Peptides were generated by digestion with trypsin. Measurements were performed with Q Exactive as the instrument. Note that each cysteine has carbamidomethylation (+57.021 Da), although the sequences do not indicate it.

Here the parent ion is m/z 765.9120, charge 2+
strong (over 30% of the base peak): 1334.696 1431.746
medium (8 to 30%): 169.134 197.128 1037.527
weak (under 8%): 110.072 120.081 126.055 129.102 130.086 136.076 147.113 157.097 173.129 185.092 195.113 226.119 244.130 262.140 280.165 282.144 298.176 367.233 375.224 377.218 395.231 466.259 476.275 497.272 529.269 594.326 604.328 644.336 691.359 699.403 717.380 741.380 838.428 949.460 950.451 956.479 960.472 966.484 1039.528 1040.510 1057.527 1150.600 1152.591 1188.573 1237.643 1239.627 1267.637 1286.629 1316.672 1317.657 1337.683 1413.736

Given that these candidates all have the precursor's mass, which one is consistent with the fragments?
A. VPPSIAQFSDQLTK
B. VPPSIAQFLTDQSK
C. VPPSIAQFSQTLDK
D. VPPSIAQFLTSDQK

VPPSIAQFSQTLDK, labeled C.

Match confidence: 99%
Assigned peaks: 1431.746 -> y13; 1334.696 -> y12; 1037.527 -> y9; 169.134 -> a2; 197.128 -> b2; 838.428 -> y7; 1237.643 -> y11; 691.359 -> y6; 966.484 -> y8; 1413.736 -> y13-H2O; 262.140 -> y2; 129.102 -> y1-H2O; 476.275 -> y4; 147.113 -> y1; 1150.600 -> y10; 395.231 -> int. PPSI; 120.081 -> Imm-F; 185.092 -> int. PS; 282.144 -> int. PPS; 130.086 -> y1-NH3; 594.326 -> int. PPSIAQ; 375.224 -> y3; 280.165 -> int. PSI-H2O; 298.176 -> int. PSI; 604.328 -> y5; 1317.657 -> y12-NH3; 1316.672 -> y12-H2O; 195.113 -> int. PP; 949.460 -> y8-NH3; 244.130 -> y2-H2O; 157.097 -> int. PS-CO; 644.336 -> int. PSIAQF; 497.272 -> int. PSIAQ